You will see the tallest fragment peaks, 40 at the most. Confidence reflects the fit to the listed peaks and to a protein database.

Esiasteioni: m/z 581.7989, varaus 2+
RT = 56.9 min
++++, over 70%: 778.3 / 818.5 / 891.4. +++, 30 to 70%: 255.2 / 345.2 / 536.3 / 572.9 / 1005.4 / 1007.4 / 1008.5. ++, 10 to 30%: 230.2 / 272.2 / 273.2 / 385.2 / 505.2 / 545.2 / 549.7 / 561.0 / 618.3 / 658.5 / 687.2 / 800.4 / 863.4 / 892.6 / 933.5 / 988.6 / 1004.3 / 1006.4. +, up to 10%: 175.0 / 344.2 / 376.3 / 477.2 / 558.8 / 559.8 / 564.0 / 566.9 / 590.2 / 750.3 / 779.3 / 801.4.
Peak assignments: 175.0 y1 | 255.2 y2-NH3 | 272.2 y2 | 345.2 b1 | 385.2 y3 | 477.2 a2 | 505.2 b2 | 545.2 y4 | 572.9 prec-H2O++ | 590.2 a3 | 618.3 b3 | 658.5 y5 | 750.3 a4 | 778.3 b4 | 779.3 b4 isotope | 800.4 y6-H2O | 818.5 y6 | 863.4 a5 | 891.4 b5 | 988.6 b6
First choice: [+229.1629]-DC[+57.0215]LC[+57.0215]IPR (near certain, 99%)
PTMs: a TMT 6/10/11-plex tag on the N-terminus, carbamidomethylation on C2 and carbamidomethylation on C4; Error: -0.4 ppm; Matched intensity: 59%; Backbone bonds with an ion: 6 of 6; Order not fixed by the main ion series: none

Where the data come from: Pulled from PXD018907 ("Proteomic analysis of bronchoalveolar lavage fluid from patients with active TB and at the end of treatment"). The sample originates from Homo sapiens. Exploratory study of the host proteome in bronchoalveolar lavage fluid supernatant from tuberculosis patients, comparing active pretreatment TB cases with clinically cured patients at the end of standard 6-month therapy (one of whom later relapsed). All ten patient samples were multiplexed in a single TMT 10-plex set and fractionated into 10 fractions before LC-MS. Sample conditions: material: bronchoalveolar lavage fluid supernatant; mixed groups: active TB pretreatment and end of treatment in one TMT set; extract: albumin and IgG depleted, C18 StageTip fractionated peptides; fraction: fraction 4. Proteins were subjected to digestion with trypsin. Instrument and fragmentation method: Orbitrap Fusion Lumos, CID. MS2 resolution: low (0.5 m/z tolerance).